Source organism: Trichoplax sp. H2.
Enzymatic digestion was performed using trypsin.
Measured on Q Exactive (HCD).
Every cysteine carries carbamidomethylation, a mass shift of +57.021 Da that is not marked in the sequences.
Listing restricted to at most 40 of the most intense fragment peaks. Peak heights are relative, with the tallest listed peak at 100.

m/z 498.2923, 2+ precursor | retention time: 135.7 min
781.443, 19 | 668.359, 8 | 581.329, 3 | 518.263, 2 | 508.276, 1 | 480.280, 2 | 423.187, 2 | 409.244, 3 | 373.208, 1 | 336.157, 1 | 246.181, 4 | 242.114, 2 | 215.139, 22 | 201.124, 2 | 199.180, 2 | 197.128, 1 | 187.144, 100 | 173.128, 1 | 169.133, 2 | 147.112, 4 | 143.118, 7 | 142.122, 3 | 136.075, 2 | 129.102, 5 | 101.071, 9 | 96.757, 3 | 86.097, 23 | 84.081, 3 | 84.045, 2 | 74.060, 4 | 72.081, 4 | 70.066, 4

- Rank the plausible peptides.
    TILSTAYVK, near certain, 99%

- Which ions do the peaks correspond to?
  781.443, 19 [y7] | 668.359, 8 [y6] | 581.329, 3 [y5] | 518.263, 2 [unassigned] | 508.276, 1 [unassigned] | 480.280, 2 [y4] | 423.187, 2 [internal-STAY] | 409.244, 3 [y3] | 373.208, 1 [internal-LSTA] | 336.157, 1 [internal-TAY] | 246.181, 4 [y2] | 242.114, 2 [unassigned] | 215.139, 22 [b2] | 201.124, 2 [internal-LS] | 199.180, 2 [unassigned] | 197.128, 1 [b2-18] | 187.144, 100 [a2] | 173.128, 1 [internal-LS-28] | 169.133, 2 [unassigned] | 147.112, 4 [y1] | 143.118, 7 [unassigned] | 142.122, 3 [unassigned] | 136.075, 2 [Y immonium] | 129.102, 5 [y1-18] | 101.071, 9 [unassigned] | 96.757, 3 [unassigned] | 86.097, 23 [L/I immonium] | 84.081, 3 [K-17 immonium] | 84.045, 2 [unassigned] | 74.060, 4 [a1] | 72.081, 4 [V immonium] | 70.066, 4 [unassigned]

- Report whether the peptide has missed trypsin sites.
  Missed sites: 0.

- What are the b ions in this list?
  b2.